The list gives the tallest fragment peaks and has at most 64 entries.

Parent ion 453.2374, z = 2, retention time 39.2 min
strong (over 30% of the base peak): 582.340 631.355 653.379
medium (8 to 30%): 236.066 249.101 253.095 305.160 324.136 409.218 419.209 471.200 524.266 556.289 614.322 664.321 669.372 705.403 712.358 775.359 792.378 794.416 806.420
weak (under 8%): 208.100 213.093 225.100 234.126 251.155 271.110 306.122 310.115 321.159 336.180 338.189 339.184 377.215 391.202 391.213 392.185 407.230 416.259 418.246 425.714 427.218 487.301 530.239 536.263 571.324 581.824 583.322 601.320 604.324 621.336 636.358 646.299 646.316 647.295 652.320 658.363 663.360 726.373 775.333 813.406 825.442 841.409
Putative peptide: DHAFLFR
Chance of being right: 75%
Peaks accounted for: a2 at 225.100 | b2 at 253.095 | y2-NH3 at 305.160 | b3-H2O at 306.122 | b3 at 324.136 | y3-NH3 at 418.246 | b4 at 471.200 | y4 at 582.340 | y5-NH3 at 636.358 | y5 at 653.379

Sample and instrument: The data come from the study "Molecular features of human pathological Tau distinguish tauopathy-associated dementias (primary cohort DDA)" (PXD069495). Sampled organism(s): Homo sapiens. Experimental condition: material: cerebral cortex; clinical group: chronic traumatic encephalopathy; extract: sarkosyl-insoluble fraction. Cleavage enzyme: trypsin. Mass spectrometer: timsTOF Pro.